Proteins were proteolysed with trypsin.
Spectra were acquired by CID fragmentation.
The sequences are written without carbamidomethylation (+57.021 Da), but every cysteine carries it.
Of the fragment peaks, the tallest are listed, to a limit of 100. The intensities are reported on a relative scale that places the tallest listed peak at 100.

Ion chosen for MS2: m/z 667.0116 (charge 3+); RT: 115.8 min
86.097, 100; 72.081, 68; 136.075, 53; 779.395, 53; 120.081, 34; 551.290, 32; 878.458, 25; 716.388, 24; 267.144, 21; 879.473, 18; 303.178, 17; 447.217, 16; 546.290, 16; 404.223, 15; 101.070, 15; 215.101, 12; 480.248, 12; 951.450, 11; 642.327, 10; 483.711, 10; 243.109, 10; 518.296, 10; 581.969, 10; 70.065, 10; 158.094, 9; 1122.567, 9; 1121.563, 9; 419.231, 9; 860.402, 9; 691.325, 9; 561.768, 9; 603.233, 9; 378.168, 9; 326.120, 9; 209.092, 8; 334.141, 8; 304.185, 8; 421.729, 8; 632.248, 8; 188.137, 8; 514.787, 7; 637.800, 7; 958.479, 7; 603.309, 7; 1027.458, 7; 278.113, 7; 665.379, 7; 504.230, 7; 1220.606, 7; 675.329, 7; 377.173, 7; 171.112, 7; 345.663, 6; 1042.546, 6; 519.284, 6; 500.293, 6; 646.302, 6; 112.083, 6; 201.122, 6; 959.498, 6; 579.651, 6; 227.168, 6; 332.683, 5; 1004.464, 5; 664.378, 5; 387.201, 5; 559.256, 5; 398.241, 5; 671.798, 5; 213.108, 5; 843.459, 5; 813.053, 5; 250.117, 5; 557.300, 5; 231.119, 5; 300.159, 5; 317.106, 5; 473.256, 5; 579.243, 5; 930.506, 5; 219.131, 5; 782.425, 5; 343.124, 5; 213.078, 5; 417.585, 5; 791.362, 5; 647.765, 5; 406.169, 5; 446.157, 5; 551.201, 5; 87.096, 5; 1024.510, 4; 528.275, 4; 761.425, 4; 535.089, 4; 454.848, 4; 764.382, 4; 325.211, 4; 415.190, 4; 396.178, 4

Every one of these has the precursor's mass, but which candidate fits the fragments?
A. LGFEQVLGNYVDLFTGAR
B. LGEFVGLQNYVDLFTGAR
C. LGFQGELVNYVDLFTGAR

B (LGEFVGLQNYVDLFTGAR). Ion types: b and y; matched: 9 for A, 14 for B and 8 for C.

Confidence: 99%
Ions assigned:
86.10 immonium L/I
72.08 immonium V
136.08 immonium Y
779.40 y7
120.08 immonium F
551.29 y5
878.46 y8
716.39 b7
267.14 y5-18^2+
303.18 y3
447.22 b4
546.29 b5
404.22 y4
101.07 immonium Q
215.10 internal-VD
642.33 y11^2+
243.11 internal-QN
518.30 a5
158.09 y1-17
1122.57 b10 iso1
1121.56 b10
603.31 b6
278.11 internal-NY
171.11 b2
664.38 y6
387.20 y4-17
398.24 internal-VGLQ
250.12 internal-NY-28
300.16 b3
406.17 internal-QNY
1024.51 y9-17
528.28 b5-18